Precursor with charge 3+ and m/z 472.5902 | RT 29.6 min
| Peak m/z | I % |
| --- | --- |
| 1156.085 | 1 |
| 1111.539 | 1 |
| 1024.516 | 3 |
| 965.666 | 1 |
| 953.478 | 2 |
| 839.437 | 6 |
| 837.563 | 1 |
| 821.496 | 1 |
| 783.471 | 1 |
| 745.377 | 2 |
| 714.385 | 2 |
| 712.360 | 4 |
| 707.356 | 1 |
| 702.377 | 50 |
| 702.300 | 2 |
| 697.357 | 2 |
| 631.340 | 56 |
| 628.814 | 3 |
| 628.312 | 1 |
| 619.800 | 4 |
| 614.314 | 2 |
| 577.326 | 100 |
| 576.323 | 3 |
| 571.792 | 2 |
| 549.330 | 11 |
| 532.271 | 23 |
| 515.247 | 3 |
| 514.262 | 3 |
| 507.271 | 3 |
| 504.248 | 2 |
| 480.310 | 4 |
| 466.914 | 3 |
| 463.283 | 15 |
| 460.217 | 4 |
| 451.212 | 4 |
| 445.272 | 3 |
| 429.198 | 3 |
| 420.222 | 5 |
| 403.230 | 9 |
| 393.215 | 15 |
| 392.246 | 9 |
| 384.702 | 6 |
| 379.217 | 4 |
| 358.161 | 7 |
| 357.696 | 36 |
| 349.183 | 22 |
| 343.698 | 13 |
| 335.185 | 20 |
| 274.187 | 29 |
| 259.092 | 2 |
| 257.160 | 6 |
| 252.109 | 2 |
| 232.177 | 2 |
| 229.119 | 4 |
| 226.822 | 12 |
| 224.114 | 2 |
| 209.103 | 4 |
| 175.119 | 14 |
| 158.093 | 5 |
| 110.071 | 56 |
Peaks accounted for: 175.12 -> y1 +R | 274.19 -> y2 +V | 403.23 -> y3 +E | 532.27 -> y4 +E | 631.34 -> y5 +V | 702.38 -> y6 +A | 839.44 -> y7 +H | 420.22 -> y7++ | 953.48 -> y8 +N | 1024.52 -> y9 +A | 392.25 -> b1 +[TMTpro]-S | 463.28 -> b2 +A | 577.33 -> b3 +N | 714.39 -> b4 +H | 357.70 -> b4++ | 393.22 -> b5++ +A | 507.27 -> b7++ +VE | 571.79 -> b8++ +E | 158.09 -> y1-NH3 | 257.16 -> y2-NH3 | 514.26 -> y4-H2O | 515.25 -> y4-NH3 | 614.31 -> y5-NH3 | 504.25 -> y9-NH3++ | 445.27 -> b2-H2O | 697.36 -> b4-NH3 | 349.18 -> b4-NH3++ | 384.70 -> b5-NH3++ | 549.33 -> a3 | 466.91 -> precursor-NH3+++ | 209.10 -> int HA | 224.11 -> int NH-CO | 229.12 -> int VE | 252.11 -> int NH | 259.09 -> int EE | 358.16 -> int VEE | 429.20 -> int AVEE | 110.07 -> imm(H)
Sequence: [TMTpro]-SANHAVEEVR (prob. 99%)
Molecular formula: C53[13C]7H99N17[15N]2O20 | Monoisotopic mass: 1414.7489 Da | Bonds covered: 9 of 9 | Measured neutral mass: 1414.749 Da | Order not shown by the fragments: none

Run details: Peptides were produced with trypsin as the protease. MS used: Orbitrap Fusion Lumos.